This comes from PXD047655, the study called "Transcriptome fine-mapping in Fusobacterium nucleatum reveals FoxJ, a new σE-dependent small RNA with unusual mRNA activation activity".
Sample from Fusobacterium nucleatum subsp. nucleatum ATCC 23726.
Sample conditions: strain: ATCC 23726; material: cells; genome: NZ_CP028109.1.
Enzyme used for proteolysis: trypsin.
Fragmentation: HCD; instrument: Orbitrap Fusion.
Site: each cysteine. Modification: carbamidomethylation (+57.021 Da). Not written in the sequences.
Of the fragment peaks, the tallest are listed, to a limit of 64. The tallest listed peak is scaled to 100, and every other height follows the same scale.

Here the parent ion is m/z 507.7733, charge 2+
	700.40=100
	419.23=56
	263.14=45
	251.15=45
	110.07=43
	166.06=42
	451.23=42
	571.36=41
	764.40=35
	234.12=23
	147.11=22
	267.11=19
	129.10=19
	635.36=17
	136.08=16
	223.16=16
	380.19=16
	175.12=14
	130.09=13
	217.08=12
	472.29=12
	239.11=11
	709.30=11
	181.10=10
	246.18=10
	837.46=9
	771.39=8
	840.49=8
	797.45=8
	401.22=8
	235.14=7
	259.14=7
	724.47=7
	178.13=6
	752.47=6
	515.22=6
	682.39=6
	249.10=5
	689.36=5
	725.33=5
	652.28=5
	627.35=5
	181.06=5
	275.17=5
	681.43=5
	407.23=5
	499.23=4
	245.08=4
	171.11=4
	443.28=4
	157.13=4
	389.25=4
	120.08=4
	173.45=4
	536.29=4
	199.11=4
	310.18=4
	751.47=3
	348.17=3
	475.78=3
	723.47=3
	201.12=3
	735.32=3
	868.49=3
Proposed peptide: IHEVM[Oxidation]ITR (99%)
Formula: C43H75N13O13S; Share of listed intensity explained: 52%; Bond coverage: 6 of 7; Protein match: UDP-N-acetylglucosamine 4,6-dehydratase (pseB, D5RFG3); Position in protein: 264-271; Measured neutral mass: 1013.532 Da; Residues the ladder does not order: I6-T7
Fragment annotation:
	700.40=100 y6-CH4SO
	419.23=56 y7-CH4SO(2+)
	263.14=45 n/a
	251.15=45 b2
	110.07=43 imm(H)
	166.06=42 n/a
	451.23=42 y7(2+)
	571.36=41 y5-CH4SO
	764.40=35 y6
	234.12=23 n/a
	147.11=22 n/a
	267.11=19 n/a
	129.10=19 n/a
	635.36=17 y5
	136.08=16 n/a
	223.16=16 a2
	380.19=16 b3
	175.12=14 y1
	130.09=13 n/a
	217.08=12 n/a
	472.29=12 y4-CH4SO
	239.11=11 n/a
	709.30=11 n/a
	181.10=10 n/a
	246.18=10 n/a
	837.46=9 y7-CH4SO
	771.39=8 n/a
	840.49=8 n/a
	797.45=8 n/a
	401.22=8 n/a
	235.14=7 n/a
	259.14=7 y2-NH3
	724.47=7 n/a
	178.13=6 n/a
	752.47=6 n/a
	515.22=6 n/a
	682.39=6 n/a
	249.10=5 n/a
	689.36=5 n/a
	725.33=5 n/a
	652.28=5 n/a
	627.35=5 n/a
	181.06=5 n/a
	275.17=5 n/a
	681.43=5 n/a
	407.23=5 n/a
	499.23=4 n/a
	245.08=4 n/a
	171.11=4 n/a
	443.28=4 n/a
	157.13=4 n/a
	389.25=4 y3
	120.08=4 n/a
	173.45=4 n/a
	536.29=4 y4
	199.11=4 n/a
	310.18=4 n/a
	751.47=3 n/a
	348.17=3 n/a
	475.78=3 precursor-CH4SO(2+)
	723.47=3 n/a
	201.12=3 n/a
	735.32=3 n/a
	868.49=3 n/a
Likely also present: EVREIIGAK/2 at m/z 507.80, with y1 147.11, y3 275.17, b5 627.35, b7 797.45, b8 868.49